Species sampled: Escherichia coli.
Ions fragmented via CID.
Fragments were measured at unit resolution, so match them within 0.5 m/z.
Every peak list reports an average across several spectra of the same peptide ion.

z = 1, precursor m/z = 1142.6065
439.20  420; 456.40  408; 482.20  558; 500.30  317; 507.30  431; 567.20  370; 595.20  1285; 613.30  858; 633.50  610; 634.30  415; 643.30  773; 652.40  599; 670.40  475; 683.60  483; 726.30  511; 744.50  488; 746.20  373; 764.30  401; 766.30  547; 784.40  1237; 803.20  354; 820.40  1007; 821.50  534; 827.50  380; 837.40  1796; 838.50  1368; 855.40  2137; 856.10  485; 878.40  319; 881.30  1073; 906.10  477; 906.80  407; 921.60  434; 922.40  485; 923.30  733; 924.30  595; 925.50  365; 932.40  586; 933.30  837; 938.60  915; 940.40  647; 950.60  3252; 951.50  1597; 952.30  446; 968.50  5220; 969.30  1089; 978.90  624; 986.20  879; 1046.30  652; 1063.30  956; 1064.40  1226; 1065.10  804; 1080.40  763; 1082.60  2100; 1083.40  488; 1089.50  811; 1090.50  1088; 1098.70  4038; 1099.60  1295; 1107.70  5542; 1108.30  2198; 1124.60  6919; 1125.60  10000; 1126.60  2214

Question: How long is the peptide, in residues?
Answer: The peptide has 11 residues.

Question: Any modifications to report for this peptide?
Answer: No modification to report.

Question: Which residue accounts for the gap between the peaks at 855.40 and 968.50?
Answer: With a residue mass of 113.08, leucine or isoleucine (L/I) matches the gap of 113.10.

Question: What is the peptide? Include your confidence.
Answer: GFGHTLGNALR
Est. probability: 0.99
Other possibilities: none close

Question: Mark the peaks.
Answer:
1125.60: parent-NH3
1124.60: parent-H2O
968.50: b10
950.60: b10-H2O
855.40: b9
837.40: b9-H2O
951.50: b10-H2O iso1
595.20: b6-H2O
784.40: b8
938.60: y9
613.30: b6
482.20: b5-H2O

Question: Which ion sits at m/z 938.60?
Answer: The identity of the m/z 938.60 peak is y9: the last 9 residues (GHTLGNALR), charge 1+.

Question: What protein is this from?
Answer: DNA-directed RNA polymerase subunit alpha (rpoA, P0A7Z4), residues 34 to 44.